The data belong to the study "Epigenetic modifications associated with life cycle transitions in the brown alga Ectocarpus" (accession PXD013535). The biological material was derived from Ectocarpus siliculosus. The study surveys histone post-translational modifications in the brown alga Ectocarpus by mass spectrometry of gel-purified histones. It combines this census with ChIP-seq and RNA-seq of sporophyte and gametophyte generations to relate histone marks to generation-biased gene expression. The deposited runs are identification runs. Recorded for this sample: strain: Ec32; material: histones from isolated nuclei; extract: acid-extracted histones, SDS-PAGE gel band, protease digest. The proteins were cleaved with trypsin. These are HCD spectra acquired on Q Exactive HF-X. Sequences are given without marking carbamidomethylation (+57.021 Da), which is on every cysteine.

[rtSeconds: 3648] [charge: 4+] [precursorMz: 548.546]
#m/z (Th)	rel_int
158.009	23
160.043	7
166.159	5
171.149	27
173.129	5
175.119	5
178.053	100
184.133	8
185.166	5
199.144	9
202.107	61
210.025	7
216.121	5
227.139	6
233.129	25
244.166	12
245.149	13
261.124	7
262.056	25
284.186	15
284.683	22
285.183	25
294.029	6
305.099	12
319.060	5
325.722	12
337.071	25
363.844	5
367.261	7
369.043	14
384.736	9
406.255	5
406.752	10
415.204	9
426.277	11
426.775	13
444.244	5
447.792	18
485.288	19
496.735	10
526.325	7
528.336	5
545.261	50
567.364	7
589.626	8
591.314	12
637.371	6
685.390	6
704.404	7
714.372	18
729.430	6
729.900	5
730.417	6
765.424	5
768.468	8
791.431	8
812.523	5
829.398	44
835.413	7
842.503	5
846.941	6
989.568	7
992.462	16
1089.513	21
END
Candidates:
1. VVSIKDVTFIPYN(+0.98)GCRPPK - very likely, 90%
Formula: C100H159N25O28S
Monoisotopic mass: 2190.1507 Da
Share of listed intensity explained: 27%
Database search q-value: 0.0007
Source protein: Small ribosomal subunit protein uS11c (rps11, D1J732)
Residues: 101-119
Observed mass: 2190.155 Da
Stretches of unproven order: S3-T8, G14-P17, P18-K19
Marked peaks: y9++ (545.261); y7 (829.398); a2 (171.149); y9 (1089.513); y6 (714.372); y8 (992.462); y2 (244.166); y8++ (496.735); b2 (199.144); y7++ (415.204); b9 (989.568); y2-NH3 (227.139); y9+++ (363.844); b8 (842.503); internal SIKD (444.244)